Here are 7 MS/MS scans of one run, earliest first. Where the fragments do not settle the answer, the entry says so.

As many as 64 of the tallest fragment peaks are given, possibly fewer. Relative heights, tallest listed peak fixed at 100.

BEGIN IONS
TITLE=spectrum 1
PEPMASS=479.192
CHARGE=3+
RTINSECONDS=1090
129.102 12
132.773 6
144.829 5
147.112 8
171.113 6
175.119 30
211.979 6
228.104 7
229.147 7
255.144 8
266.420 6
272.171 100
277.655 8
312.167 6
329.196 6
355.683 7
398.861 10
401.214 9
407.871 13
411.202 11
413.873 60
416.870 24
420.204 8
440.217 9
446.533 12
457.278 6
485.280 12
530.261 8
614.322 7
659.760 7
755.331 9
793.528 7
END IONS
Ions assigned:
* 175.119 = y1 +R
* 272.171 = y2 +P
* 401.214 = y3 +E
* 530.261 = y4 +E
* 485.280 = b4
* 255.144 = y2-NH3
* 277.655 = b5-H3PO4++
* 446.533 = p-H3PO4+++
Top hit: RKEAS[Phospho]SS[Phospho]EEPR [about even, 50%]; alternatively RKEAS[Phospho]S[Phospho]SEEPR [about even, 40%]; alternatively RKEASS[Phospho]S[Phospho]EEPR [less likely, 5%]
Localization is not certain.
Taxon: Homo sapiens

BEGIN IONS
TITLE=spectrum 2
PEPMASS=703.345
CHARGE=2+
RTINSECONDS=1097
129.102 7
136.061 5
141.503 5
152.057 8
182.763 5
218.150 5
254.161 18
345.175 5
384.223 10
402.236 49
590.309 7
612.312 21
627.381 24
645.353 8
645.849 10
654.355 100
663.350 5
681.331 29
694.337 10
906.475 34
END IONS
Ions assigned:
* 218.150 = y2 +AK
* 402.236 = y4 +PS
* 627.381 = y6 +PK
* 254.161 = b2 +RP
* 612.312 = b6
* 129.102 = y1-H2O
* 384.223 = y4-H2O
* 681.331 = b7-H3PO4
* 906.475 = b9-H3PO4
* 654.355 = p-H3PO4++
* 694.337 = p-H2O++
Top hit: RPATADS[Phospho]PKPSAK [highly likely, 90%]
Calculated mass: 1404.6762 Da | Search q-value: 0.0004 | Taxon: Homo sapiens

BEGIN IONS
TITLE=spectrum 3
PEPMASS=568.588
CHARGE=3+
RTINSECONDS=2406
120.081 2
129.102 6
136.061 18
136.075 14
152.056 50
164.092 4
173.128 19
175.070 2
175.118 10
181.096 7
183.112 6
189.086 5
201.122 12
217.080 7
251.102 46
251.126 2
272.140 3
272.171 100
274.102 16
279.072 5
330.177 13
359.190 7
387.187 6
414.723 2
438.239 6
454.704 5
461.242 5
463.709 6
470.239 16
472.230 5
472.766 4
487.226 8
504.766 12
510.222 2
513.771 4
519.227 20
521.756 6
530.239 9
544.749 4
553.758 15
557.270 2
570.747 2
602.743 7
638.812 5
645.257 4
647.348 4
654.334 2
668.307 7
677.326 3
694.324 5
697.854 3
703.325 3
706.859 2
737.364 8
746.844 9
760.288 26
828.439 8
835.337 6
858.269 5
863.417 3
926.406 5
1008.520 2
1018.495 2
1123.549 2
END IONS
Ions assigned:
* 175.118 = y1 +R
* 272.171 = y2 +P
* 926.406 = y7
* 463.709 = y7++
* 602.743 = y9++ +PT[Phospho]
* 201.122 = b2 +IS
* 387.187 = b4 +EG
* 828.439 = y7-H3PO4
* 414.723 = y7-H3PO4++
* 454.704 = y7-H2O++
* 553.758 = y9-H3PO4++
* 570.747 = y9-CH4SO++
* 638.812 = y11-H3PO4++
* 703.325 = y12-H3PO4++
* 746.844 = y13-H3PO4++
* 183.112 = b2-H2O
* 173.128 = a2
* 359.190 = a4
* 274.102 = internal SEG
Top hit: ISEGLPT[Phospho]PTKM[Oxidation]T[Phospho]PR [highly likely, 90%]; alternatively ISEGLPT[Phospho]PT[Phospho]KM[Oxidation]TPR [less likely, 10%]
Localization is not certain.
Calculated mass: 1702.7402 Da | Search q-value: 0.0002 | Taxon: Homo sapiens

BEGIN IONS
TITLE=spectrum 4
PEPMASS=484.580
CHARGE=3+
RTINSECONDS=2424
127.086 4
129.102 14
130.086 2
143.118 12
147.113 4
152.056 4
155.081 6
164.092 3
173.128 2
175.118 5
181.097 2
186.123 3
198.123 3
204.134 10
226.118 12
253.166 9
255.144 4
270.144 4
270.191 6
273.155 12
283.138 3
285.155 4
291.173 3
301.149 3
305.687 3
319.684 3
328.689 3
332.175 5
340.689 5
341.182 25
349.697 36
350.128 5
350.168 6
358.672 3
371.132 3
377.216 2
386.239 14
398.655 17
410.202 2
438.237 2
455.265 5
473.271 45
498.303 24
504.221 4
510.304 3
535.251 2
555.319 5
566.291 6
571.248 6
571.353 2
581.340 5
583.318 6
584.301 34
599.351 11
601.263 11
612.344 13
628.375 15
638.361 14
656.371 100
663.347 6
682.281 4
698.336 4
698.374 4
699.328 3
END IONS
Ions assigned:
* 147.113 = y1 +K
* 204.134 = y2 +G
* 371.132 = y3 +S[Phospho]
* 571.248 = y5 +SL
* 270.191 = b2 +LR
* 498.303 = b4 +LD
* 599.351 = b5 +T
* 656.371 = b6 +G
* 328.689 = b6++
* 377.216 = b7++ +P
* 129.102 = y1-H2O
* 130.086 = y1-NH3
* 186.123 = y2-H2O
* 273.155 = y3-H3PO4
* 386.239 = y4-H3PO4
* 473.271 = y5-H3PO4
* 682.281 = y6-NH3
* 349.697 = y7-H3PO4++
* 253.166 = b2-NH3
* 127.086 = b2-NH3++
* 581.340 = b5-H2O
* 291.173 = b5-H2O++
* 638.361 = b6-H2O
* 319.684 = b6-H2O++
* 571.353 = a5
* 628.375 = a6
* 155.081 = internal GP
* 198.123 = internal PQ-CO
* 226.118 = internal PQ
* 283.138 = internal GPQ
Top hit: LRLDTGPQSLS[Phospho]GK [almost certain, 99%]
Calculated mass: 1450.7181 Da | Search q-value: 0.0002 | Taxon: Homo sapiens

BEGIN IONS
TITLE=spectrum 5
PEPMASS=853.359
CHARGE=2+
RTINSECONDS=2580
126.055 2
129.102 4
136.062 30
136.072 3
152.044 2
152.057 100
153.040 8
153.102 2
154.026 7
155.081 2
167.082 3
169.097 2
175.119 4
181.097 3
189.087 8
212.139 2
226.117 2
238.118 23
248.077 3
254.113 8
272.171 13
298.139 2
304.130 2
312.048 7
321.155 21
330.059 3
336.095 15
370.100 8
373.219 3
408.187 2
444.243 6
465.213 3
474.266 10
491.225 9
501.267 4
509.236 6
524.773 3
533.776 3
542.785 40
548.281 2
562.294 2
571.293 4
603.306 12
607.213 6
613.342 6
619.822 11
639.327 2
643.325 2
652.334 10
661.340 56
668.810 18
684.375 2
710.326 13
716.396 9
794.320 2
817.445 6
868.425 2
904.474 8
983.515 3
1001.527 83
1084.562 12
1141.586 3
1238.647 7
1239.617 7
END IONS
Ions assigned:
* 175.119 = y1 +R
* 272.171 = y2 +P
* 373.219 = y3 +T
* 474.266 = y4 +T
* 603.306 = y5 +E
* 716.396 = y6 +I
* 817.445 = y7 +T
* 904.474 = y8 +S
* 1001.527 = y9 +P
* 501.267 = y9++
* 668.810 = y12++ +PGT[Phospho]
* 189.087 = b2 +ST
* 370.100 = b3 +T[Phospho]
* 983.515 = y9-H2O
* 1084.562 = y10-H3PO4
* 542.785 = y10-H3PO4++
* 1141.586 = y11-H3PO4
* 571.293 = y11-H3PO4++
* 1238.647 = y12-H3PO4
* 619.822 = y12-H3PO4++
* 710.326 = y13-H3PO4++
* 607.213 = b6-H3PO4
* 155.081 = internal PG
* 336.095 = internal T[Phospho]PG
Top hit: STT[Phospho]PGT[Phospho]PSTIETTPR [almost certain, 99%]
Calculated mass: 1704.7009 Da | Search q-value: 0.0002 | Taxon: Homo sapiens

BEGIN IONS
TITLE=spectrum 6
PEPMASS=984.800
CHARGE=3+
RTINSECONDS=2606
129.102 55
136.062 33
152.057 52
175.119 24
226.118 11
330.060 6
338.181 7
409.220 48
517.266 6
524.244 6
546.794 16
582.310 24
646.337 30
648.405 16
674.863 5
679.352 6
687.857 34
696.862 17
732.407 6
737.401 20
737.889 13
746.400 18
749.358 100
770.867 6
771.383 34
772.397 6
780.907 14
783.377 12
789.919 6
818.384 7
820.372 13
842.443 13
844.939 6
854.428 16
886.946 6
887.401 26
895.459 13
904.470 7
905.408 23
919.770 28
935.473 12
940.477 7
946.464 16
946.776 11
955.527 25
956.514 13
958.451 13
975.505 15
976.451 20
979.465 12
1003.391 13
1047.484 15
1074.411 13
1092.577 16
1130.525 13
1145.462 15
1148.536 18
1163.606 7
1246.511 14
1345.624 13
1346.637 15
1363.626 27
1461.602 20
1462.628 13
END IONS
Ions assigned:
* 175.119 = y1 +R
* 338.181 = y2 +Y
* 409.220 = y3 +A
* 524.244 = y4 +D
* 749.358 = y6 +PQ
* 1003.391 = y8 +SS[Phospho]
* 1074.411 = y9 +A
* 1145.462 = y10 +A
* 1246.511 = y11 +T
* 1461.602 = y13 +SQ
* 842.443 = b8
* 955.527 = b9 +L
* 1092.577 = b10 +H
* 546.794 = b10++
* 1163.606 = b11 +A
* 582.310 = b11++
* 646.337 = b12++ +Q
* 696.862 = b13++ +T
* 746.400 = b14++ +V
* 789.919 = b15++ +S
* 904.470 = b17++ +QT
* 975.505 = b19++ +AA
* 818.384 = y7-H3PO4
* 905.408 = y8-H3PO4
* 976.451 = y9-H3PO4
* 1047.484 = y10-H3PO4
* 1148.536 = y11-H3PO4
* 1363.626 = y13-H3PO4
* 1346.637 = y25-H2O++
* 226.118 = b2-NH3
* 687.857 = b13-H2O++
* 737.401 = b14-H2O++
* 737.889 = b14-NH3++
* 780.907 = b15-H2O++
* 844.939 = b16-H2O++
* 895.459 = b17-H2O++
Top hit: KNQTALDALHAQTVSQTAASS[Phospho]PQDAYR [almost certain, 98%]
Calculated mass: 2951.3774 Da | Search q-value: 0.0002 | Taxon: Homo sapiens

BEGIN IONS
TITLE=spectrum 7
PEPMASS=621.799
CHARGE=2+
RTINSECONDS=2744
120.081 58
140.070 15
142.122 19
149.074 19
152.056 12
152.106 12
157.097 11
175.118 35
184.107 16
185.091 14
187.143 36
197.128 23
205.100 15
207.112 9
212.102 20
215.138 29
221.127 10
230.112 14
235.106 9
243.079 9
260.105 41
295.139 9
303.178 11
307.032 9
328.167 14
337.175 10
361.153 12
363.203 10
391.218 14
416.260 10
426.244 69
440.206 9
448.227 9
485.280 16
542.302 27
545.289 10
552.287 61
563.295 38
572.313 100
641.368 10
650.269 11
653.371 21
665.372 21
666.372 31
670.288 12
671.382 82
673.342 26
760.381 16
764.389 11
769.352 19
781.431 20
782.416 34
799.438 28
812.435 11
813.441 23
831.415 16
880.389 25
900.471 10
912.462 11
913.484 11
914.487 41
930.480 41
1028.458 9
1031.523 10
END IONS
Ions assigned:
* 175.118 = y1 +R
* 303.178 = y2 +Q
* 416.260 = y3 +L
* 670.288 = y5 +SS[Phospho]
* 769.352 = y6 +V
* 1028.458 = y8 +MQ
* 215.138 = b2 +LT
* 485.280 = y4-H3PO4
* 572.313 = y5-H3PO4
* 671.382 = y6-H3PO4
* 799.438 = y7-H3PO4
* 880.389 = y7-NH3
* 440.206 = y7-H2O++
* 930.480 = y8-H3PO4
* 1031.523 = y9-H3PO4
* 197.128 = b2-H2O
* 328.167 = b3-H2O
* 187.143 = a2
* 361.153 = internal TMQ
Top hit: LTMQVSS[Phospho]LQR [highly likely, 95%]
Calculated mass: 1241.5839 Da | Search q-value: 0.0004 | Taxon: Homo sapiens

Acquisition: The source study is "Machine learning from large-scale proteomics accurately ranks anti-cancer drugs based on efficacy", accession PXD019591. The sample was prepared from Homo sapiens. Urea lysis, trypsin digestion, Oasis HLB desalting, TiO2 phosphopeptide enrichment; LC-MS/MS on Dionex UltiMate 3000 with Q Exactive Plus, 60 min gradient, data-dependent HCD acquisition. Sample details: material: cancer cell line. Digestion enzyme: trypsin. The fragmentation method was HCD, and the measurements were made on Q Exactive Plus.